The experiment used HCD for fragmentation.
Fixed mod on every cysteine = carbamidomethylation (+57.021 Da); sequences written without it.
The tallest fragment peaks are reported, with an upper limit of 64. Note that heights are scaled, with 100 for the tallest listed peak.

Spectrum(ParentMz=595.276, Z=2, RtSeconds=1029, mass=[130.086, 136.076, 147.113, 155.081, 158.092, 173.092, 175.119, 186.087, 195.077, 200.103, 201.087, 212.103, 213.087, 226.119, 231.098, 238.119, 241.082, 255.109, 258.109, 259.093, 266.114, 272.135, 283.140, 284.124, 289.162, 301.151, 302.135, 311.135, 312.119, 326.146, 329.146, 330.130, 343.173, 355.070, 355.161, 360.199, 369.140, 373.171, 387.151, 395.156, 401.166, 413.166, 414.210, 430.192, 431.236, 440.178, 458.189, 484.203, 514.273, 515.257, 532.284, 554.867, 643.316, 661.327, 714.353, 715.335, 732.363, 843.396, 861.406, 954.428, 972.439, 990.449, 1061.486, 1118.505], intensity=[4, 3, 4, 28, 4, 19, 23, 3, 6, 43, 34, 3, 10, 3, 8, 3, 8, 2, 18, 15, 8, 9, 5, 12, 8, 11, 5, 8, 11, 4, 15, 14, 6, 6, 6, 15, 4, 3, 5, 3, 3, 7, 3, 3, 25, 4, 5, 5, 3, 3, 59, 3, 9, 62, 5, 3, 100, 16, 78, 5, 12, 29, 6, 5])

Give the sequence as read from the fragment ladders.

The precursor has m/z 595.276 and charge 2+, which gives a neutral mass of 1188.537 Da.

From the C-terminus, the y series, with water plus one proton (19.018) as its origin:
y1 175.119: +156.101 = R
y2 289.162: +114.043 = N
y3 360.199: +71.037 = A
y4 431.236: +71.037 = A
y5 532.284: +101.048 = T
y6 661.327: +129.043 = E
y7 732.363: +71.036 = A
y8 861.406: +129.043 = possibly E
y9 990.449: +129.043 = E
y10 1061.486: +71.037 = A
y11 1118.505: +57.019 = G
MH+ exceeds the last y ion by 71.04, corresponding to A

The b ions, taken from the N-terminus, build up from a proton (1.007):
b 200.103: +199.096 = a gap (could be A + Q, in either order)
b 329.146: +129.043 = E
b 458.189: +129.043 = possibly E

Partial sequence: AGAE<gap 129.043>AETAANR.

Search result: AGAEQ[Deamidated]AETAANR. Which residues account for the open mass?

129.043 Da is Q[Deamidated], whose residues add up to 129.043.
Peptide mass: 1188.537 Da (calculated).

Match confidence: high
Assignments: 175.119 y_1 +R; 289.162 y_2 +N; 360.199 y_3 +A; 431.236 y_4 +A; 532.284 y_5 +T; 661.327 y_6 +E; 732.363 y_7 +A; 861.406 y_8 +Q[Deamidated]; 990.449 y_9 +E; 1061.486 y_10 +A; 1118.505 y_11 +G; 200.103 b_3 +AGA; 329.146 b_4 +E; 458.189 b_5 +Q[Deamidated]; 158.092 y_1-NH3; 272.135 y_2-NH3; 343.173 y_3-NH3; 414.210 y_4-NH3; 514.273 y_5-H2O; 515.257 y_5-NH3; 643.316 y_6-H2O; 714.353 y_7-H2O; 715.335 y_7-NH3; 843.396 y_8-H2O; 972.439 y_9-H2O; 311.135 b_4-H2O; 440.178 b_5-H2O; 301.151 a_4; 430.192 a_5; 155.081 internal-TA-H2O; 173.092 internal-TA; 186.087 internal-AN; 201.087 internal-AE; 213.087 internal-ET-H2O; 231.098 internal-ET; 241.082 internal-EQ[Deamidated]-H2O; 258.109 internal-GAE; 259.093 internal-EQ[Deamidated]; 284.124 internal-AET-H2O; 302.135 internal-AET; 312.119 internal-AEQ[Deamidated]-H2O; 330.130 internal-AEQ[Deamidated]; 373.171 internal-AETA; 387.151 internal-GAEQ[Deamidated]; 401.166 internal-AEQ[Deamidated]A